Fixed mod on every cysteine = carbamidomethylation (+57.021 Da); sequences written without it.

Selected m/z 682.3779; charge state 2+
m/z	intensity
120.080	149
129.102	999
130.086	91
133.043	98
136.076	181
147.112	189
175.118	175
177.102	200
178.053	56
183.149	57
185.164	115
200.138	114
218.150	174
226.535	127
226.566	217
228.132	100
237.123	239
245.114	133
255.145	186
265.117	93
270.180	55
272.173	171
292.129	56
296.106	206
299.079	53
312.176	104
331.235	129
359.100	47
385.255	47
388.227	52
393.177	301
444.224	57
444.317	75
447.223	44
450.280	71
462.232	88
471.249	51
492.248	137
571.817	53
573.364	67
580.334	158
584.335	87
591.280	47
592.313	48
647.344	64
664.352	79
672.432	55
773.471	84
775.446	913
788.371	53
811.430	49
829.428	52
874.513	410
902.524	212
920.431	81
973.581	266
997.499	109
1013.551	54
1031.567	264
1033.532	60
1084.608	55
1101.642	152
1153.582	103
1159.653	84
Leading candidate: GFKQ[Deamidated]ETVEILAK
Estimated probability: 0.99
Formula: C62H102N14O20
Share of listed intensity explained: 38%
Backbone bonds with an ion: 10 of 11
Protein: Ornithine carbamoyltransferase (argF, H9UC34)
Position in protein: 109-120
Protein's organism: Fervidobacterium pennivorans
Observed mass: 1362.741 Da
Stretches of unproven order: G1-F2
Explained peaks: y1 at 147.112, y2 at 218.150, y3 at 331.235, y4 at 444.317, y5 at 573.364, y6 at 672.432, y7 at 773.471, y8 at 902.524, y9 at 1031.567, y10 at 1159.653, y10++ at 580.334, b4 at 462.232, b5 at 591.280, b8 at 920.431, b9 at 1033.532, y1-H2O at 129.102, y1-NH3 at 130.086, y2-H2O at 200.138, y9-H2O at 1013.551, y10-NH3++ at 571.817, b4-H2O at 444.224, a2 at 177.102, imm F at 120.080

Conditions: The specimen is from Fervidobacterium pennivorans DSM 9078. The sample: strain: DSM 9078; genome: CP003260. Proteins were cut into peptides with trypsin. Acquired on Orbitrap Exploris 480.